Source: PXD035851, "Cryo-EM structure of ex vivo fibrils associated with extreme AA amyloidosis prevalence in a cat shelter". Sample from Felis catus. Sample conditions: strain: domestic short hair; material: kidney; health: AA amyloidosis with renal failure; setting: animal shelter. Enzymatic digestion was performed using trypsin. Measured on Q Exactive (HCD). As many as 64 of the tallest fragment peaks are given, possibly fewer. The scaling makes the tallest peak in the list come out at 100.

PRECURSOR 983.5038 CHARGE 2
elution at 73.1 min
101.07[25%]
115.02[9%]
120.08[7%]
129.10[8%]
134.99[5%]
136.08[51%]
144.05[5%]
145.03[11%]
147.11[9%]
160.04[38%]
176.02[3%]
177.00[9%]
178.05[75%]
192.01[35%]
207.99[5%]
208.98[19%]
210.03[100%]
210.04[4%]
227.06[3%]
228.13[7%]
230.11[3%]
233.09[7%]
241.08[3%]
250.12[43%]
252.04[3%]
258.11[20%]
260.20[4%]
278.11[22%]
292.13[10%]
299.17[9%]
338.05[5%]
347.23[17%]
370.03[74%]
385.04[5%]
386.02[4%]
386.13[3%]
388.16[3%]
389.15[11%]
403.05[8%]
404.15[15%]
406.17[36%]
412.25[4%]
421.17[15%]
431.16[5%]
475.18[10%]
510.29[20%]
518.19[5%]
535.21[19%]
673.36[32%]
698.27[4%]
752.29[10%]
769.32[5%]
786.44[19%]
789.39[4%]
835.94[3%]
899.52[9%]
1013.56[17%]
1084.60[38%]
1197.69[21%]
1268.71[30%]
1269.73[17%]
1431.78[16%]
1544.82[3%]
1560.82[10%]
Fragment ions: {"y1 +K": 147.11, "y2 +L": 260.20, "y3 +S": 347.23, "y4 +Y": 510.29, "y5 +Y": 673.36, "y6 +I": 786.44, "y7 +I": 899.52, "y8 +N": 1013.56, "y9 +A": 1084.60, "y10 +L": 1197.69, "y11 +A": 1268.71, "y12 +Y": 1431.78, "y13 +E": 1560.82, "b2 +NY": 278.11, "b3 +Q": 406.17, "b4 +E": 535.21, "b5 +Y": 698.27, "b6 +A": 769.32, "y1-18": 129.10, "y14-18^2+": 835.94, "b3-18": 388.16, "b3-17": 389.15, "b4-17": 518.19, "b6-17": 752.29, "a2": 250.12, "internal NI": 228.13, "internal QE-28": 230.11, "internal QE": 258.11, "internal YQ": 292.13, "internal LAN": 299.17, "internal LANI": 412.25, "internal YQE": 421.17, "immonium Q": 101.07, "immonium Y": 136.08}
Candidate peptides:
1. NYQEYALANIIYYSLK, probability 99%
Mods: none
Elemental formula: C93H136N20O27
Error: +2.4 ppm
Bond coverage: 14 of 15
Source protein: ATP synthase subunit gamma (ATP5F1C, A0ABI7YGW2)
Residues: 228-243
Order not fixed by the main ion series: N1-Y2